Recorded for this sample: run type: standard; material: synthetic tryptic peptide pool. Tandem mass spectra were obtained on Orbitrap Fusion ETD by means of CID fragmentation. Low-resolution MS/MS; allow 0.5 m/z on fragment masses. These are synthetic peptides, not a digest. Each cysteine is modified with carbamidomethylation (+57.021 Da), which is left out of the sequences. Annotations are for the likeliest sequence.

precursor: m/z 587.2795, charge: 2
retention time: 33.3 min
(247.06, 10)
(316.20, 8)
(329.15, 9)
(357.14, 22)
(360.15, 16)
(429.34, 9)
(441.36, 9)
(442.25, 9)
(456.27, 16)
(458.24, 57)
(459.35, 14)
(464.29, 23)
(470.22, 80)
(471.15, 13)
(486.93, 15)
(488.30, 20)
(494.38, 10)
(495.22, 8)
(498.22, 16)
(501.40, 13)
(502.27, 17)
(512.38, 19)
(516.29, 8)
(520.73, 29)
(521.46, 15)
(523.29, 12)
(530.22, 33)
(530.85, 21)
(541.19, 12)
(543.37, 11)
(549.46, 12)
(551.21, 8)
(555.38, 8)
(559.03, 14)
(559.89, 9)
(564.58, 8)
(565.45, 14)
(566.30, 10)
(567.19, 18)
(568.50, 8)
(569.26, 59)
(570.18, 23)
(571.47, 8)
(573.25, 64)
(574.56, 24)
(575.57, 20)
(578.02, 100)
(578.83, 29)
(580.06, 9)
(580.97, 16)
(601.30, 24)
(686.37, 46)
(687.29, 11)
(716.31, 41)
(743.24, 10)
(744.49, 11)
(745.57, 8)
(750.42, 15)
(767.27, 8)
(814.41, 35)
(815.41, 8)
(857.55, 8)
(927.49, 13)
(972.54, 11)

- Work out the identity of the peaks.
  y4 at 458.24, y5 +D at 573.25, y6 +L at 686.37, y7 +Q at 814.41, y8 +I at 927.49, y8++ at 464.29, b2 +MD at 247.06, b3 +I at 360.15, b4 +Q at 488.30, b5 +L at 601.30, b6 +D at 716.31, b4-H2O at 470.22, prec-H2O++ at 578.02, y4 isotope at 459.35, y6 isotope at 687.29, y7 isotope at 815.41

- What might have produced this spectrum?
  MDIQLDPARD, almost certain, 99%

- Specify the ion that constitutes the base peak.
  At m/z 578.02: prec-H2O++, corresponding to the whole peptide after loss of water.